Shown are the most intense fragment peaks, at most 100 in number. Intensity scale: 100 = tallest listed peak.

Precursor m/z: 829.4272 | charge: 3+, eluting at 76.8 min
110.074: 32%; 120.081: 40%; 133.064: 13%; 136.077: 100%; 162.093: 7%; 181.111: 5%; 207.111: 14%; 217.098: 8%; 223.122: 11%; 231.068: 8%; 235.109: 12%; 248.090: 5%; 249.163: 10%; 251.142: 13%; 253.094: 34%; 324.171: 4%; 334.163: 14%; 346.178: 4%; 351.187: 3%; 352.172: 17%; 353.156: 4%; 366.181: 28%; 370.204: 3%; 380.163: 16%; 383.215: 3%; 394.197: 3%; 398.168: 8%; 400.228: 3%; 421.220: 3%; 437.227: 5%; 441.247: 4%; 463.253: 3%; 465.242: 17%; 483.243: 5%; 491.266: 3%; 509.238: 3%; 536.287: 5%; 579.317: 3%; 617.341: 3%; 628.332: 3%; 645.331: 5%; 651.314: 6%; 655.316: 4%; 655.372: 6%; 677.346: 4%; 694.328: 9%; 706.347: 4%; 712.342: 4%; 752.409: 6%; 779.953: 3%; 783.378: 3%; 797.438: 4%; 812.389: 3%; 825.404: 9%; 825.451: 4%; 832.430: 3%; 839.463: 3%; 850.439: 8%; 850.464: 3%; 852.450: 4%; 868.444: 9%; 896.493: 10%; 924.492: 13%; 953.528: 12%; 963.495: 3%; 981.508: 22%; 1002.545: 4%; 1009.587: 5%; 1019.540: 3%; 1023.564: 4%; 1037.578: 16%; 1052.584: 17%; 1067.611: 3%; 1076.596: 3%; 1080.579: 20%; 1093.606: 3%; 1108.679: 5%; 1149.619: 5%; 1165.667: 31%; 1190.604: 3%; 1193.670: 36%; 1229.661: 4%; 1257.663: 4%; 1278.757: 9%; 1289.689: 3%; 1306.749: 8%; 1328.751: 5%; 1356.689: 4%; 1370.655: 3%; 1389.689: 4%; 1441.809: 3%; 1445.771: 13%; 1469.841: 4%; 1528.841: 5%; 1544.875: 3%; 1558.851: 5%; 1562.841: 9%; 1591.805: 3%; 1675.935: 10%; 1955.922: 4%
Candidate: FSYIGVGPGRDQTIVLHDVLADN, low, 60%
Ions assigned:
| m/z | ion |
|---|---|
| 110.074 | imm H |
| 120.081 | imm F |
| 136.077 | imm Y |
| 207.111 | a2 |
| 217.098 | b2-18 |
| 235.109 | b2 |
| 248.090 | y2 |
| 366.181 | int LHD |
| 380.163 | b3-18 |
| 398.168 | b3 |
| 655.316 | int PGRDQT |
| 706.347 | b7-18 |
| 783.378 | y7 |
| 852.450 | b16(2+) |
| 1019.540 | b19-17(2+) |
| 1591.805 | y14-17 |

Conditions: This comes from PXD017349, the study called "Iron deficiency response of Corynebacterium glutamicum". Material from Corynebacterium glutamicum ATCC 13032 was analysed. Experimental condition: strain: ATCC 13032; genotype: wild type; material: cells; medium: glucose minimal medium; time: late exponential phase; treatment: regular iron; dose: 36 µM iron. The protein sample was treated with trypsin for digestion. Tandem mass spectra were obtained on TripleTOF 6600.